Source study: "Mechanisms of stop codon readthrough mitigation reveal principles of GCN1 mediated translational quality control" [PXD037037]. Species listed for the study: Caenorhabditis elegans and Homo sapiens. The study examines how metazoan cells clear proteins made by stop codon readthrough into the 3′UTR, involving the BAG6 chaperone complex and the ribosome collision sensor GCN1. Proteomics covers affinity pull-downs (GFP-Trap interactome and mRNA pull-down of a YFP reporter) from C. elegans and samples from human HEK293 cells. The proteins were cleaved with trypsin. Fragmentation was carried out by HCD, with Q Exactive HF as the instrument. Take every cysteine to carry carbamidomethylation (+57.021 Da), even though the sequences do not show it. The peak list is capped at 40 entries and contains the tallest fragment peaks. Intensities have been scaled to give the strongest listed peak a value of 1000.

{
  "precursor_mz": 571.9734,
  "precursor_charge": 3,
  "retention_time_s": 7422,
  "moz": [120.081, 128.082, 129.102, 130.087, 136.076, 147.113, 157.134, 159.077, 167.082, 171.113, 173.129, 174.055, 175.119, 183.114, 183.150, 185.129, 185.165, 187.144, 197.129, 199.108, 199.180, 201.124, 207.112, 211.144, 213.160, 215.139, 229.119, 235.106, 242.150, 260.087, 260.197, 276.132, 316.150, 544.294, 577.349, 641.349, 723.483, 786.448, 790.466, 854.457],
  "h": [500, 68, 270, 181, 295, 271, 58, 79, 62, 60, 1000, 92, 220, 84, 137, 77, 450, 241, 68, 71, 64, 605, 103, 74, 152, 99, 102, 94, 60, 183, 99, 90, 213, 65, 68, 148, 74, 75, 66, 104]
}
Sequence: VLSGDFQIVNPHM[Oxidation]LK (90%)
Modifications: oxidation on M13; Intensity explained: 37%; Bond coverage: 6 of 14; Organism: Caenorhabditis elegans; Measured neutral mass: 1712.898 Da; Order not shown by the fragments: V1-L2, S3-I8, V9-N10, H12-M13
Identified fragments: y1 +K 147.113, y2 +L 260.197, y4 +HM[Oxidation] 544.294, y5 +P 641.349, y7 +VN 854.457, b2 +VL 213.160, y1-H2O 129.102, y1-NH3 130.087, y5-CH4SO 577.349, a2 185.165, int SGD 260.087, F immonium 120.081